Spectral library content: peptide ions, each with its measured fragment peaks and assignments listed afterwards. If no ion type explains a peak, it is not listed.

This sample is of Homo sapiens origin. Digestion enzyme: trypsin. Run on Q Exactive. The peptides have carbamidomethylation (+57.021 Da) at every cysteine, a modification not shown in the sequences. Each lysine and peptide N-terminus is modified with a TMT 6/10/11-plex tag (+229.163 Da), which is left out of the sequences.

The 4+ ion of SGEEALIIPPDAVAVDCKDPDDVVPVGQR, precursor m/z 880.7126
175.1183 → 9 "y_1"
197.1275 → 4 "int VP"
213.0865 → 10 "int PD"
230.1698 → 24 "tag ion"
284.1233 → 12 "int PDA"
310.1395 → 9 "int PPD"
343.1720 → 4 "y_3-17"
360.1992 → 5 "y_3"
381.1762 → 13 "int PPDA"
383.1919 → 6 "int PDAV"
480.2442 → 7 "int PPDAV"
503.2654 → 9 "b_3"
539.2929 → 7 "y_5-17"
556.3186 → 17 "y_5"
604.3148 → 5 "a_4"
632.3079 → 35 "b_4"
655.3885 → 4 "y_6"
675.3517 → 12 "a_5"
703.3440 → 79 "b_5"
748.3525 → 6 "int DCKD"
754.4536 → 21 "y_7"
788.4349 → 12 "a_6"
816.4276 → 100 "b_6"
857.4429 → 9 "y_13(2+)"
869.4839 → 19 "y_8"
901.5144 → 4 "a_7"
914.9504 → 7 "y_14(2+)"
929.5113 → 49 "b_7"
1000.0067 → 9 "y_16(2+)"
1042.5979 → 9 "b_8"
1081.5599 → 48 "y_10"
1085.0598 → 4 "y_18(2+)"
1085.5599 → 9 "y_18(2+) 13C"
1239.6267 → 6 "y_21(2+)"
1240.1284 → 14 "y_21(2+) 13C"
Reliability: 0.99

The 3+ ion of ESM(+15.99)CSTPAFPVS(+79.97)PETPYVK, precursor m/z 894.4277
120.0807 → 21 "F immonium"
136.0755 → 10 "Y immonium"
141.1021 → 9 "int PA-28"
169.0969 → 16 "int PA"
169.1332 → 12 "int PV-28"
197.1283 → 9 "int PV"
199.1073 → 10 "int TP"
227.1025 → 13 "int PE"
230.1699 → 58 "tag ion"
233.1280 → 8 "int PY-28"
261.1232 → 8 "int PY"
328.1501 → 7 "int PET"
331.2175 → 12 "a_1"
359.2124 → 23 "b_1"
364.1262 → 12 "int PVS(+79.97)"
368.2341 → 9 "y_4(2+)"
376.2751 → 60 "y_1"
446.2435 → 12 "b_2"
475.3442 → 35 "y_2"
593.2836 → 12 "b_3"
638.4067 → 22 "y_3"
689.3124 → 11 "b_4-64"
735.4587 → 100 "y_4"
753.3072 → 10 "b_4"
776.3437 → 14 "b_5-64"
836.5094 → 21 "y_5"
840.3406 → 11 "b_5"
877.3908 → 27 "b_6-64"
913.3956 → 8 "a_6"
923.3785 → 12 "b_6-18"
941.3870 → 21 "b_6"
1045.4800 → 22 "b_8-64"
1062.6029 → 9 "y_7"
1109.4760 → 13 "b_8"
1192.5499 → 8 "b_9-64"
Reliability: 0.95